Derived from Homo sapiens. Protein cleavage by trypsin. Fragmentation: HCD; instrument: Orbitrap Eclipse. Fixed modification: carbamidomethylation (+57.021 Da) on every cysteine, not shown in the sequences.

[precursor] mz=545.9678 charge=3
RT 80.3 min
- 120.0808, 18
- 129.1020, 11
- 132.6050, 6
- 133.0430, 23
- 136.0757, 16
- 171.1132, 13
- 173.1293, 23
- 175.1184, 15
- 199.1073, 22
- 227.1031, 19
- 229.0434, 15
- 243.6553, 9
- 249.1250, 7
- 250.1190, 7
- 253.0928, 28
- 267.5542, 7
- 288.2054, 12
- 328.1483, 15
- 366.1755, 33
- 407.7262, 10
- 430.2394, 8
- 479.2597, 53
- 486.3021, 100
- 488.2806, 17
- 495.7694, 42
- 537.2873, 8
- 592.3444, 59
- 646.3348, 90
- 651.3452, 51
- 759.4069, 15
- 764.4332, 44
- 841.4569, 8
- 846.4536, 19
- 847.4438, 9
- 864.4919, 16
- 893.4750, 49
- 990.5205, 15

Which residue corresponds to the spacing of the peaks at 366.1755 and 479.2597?
Subtraction gives 113.0842, which matches the residue mass of leucine or isoleucine (L/I) (113.0841).

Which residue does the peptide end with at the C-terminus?
It is arginine (R).

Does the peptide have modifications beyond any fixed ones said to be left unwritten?
No, none.

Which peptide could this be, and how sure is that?
DHILLPTSICPITR, confident

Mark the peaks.
133.0430 Imm-C(cam), 171.1132 int PT-CO, 175.1184 y1+, 199.1073 int PT, 243.6553 y4++, 253.0928 b2+, 366.1755 b3+, 430.2394 b8-H2O++, 479.2597 b4+, 486.3021 y4+, 592.3444 b5+, 646.3348 y5+, 846.4536 y7+

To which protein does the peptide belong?
Diacylglycerol kinase gamma (DGKG, P49619), residues 390 to 403.

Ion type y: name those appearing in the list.
y1, y4, y5 and y7.

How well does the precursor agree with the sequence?
We calculate m/z 545.9677, so the error is +0.1 ppm.